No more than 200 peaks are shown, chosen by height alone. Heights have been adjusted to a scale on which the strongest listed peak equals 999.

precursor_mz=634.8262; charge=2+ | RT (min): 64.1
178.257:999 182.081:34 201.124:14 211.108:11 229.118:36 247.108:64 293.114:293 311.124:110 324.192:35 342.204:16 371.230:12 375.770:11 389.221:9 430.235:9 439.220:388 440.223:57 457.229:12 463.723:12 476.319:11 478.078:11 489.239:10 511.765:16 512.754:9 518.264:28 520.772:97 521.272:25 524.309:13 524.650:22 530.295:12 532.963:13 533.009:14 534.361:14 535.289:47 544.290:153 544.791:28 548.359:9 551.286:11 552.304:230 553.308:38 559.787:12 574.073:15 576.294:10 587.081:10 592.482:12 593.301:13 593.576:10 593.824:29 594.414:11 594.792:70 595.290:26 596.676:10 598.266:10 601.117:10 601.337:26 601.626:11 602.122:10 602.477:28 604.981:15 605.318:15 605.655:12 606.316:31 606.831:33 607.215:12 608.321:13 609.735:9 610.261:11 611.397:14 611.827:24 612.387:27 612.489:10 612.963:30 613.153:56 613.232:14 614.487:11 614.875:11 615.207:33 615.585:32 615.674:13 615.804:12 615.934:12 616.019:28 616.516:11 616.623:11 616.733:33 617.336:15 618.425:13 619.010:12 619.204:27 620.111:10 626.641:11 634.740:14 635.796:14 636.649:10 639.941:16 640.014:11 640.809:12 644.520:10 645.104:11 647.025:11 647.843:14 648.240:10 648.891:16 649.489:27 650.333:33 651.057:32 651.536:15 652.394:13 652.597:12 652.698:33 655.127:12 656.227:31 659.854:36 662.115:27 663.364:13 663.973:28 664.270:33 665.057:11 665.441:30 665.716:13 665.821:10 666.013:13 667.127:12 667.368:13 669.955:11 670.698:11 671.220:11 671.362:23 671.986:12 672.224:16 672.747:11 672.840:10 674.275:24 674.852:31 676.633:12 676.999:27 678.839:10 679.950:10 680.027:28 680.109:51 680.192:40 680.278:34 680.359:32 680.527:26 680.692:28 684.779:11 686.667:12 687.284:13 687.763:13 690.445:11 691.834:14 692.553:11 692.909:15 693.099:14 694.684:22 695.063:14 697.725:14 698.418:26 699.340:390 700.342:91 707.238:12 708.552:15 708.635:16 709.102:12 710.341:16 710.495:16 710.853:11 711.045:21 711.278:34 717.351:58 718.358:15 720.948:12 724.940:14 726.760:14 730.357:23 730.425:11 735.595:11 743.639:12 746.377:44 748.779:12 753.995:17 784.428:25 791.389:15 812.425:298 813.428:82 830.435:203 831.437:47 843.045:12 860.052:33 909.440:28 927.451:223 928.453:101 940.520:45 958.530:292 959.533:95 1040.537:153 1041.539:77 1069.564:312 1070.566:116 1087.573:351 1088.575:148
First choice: EVIDLM(ox)IKEY
Probability: 99%
Close rivals: none
Modifications: oxidation on M6
Formula: C57H93N11O19S
Explained intensity: 56%
Source protein: PHD finger protein 10 (PHF10, Q8WUB8)
Protein positions: 145-154
Peak identities: 182.081 is y1, 201.124 is a2, 211.108 is b2-H2O, 229.118 is b2, 293.114 is y2-H2O, 311.124 is y2, 324.192 is b3-H2O, 342.204 is b3, 371.230 is int. IKE, 389.221 is int. M(ox)IK, 439.220 is y3, 440.223 is y3 isotope, 457.229 is b4, 489.239 is int. IDLM(ox), 511.765 is y8-H2O^2, 518.264 is int. M(ox)IKE, 520.772 is y8^2, 521.272 is y8^2 isotope, 535.289 is b9-H2O^2, 544.290 is b9^2, 544.791 is b9^2 isotope, 552.304 is y4, 553.308 is y4 isotope, 699.340 is y5, 700.342 is y5 isotope, 717.351 is b6, 718.358 is b6 isotope, 812.425 is y6, 813.428 is y6 isotope, 830.435 is b7, 831.437 is b7 isotope, 909.440 is y7-H2O, 927.451 is y7, 928.453 is y7 isotope, 940.520 is b8-H2O, 958.530 is b8, 959.533 is b8 isotope, 1040.537 is y8, 1041.539 is y8 isotope, 1069.564 is b9-H2O, 1070.566 is b9-H2O isotope, 1087.573 is b9, 1088.575 is b9 isotope

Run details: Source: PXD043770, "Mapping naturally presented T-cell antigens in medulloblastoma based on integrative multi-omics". The specimen is from Homo sapiens. Experimental condition: material: brain tumor tissue; clinical group: medulloblastoma; extract: HLA class I immunoprecipitation (W6/32). Digestion enzyme: none used. Fragmentation was carried out by CID, with Orbitrap Fusion Lumos as the instrument.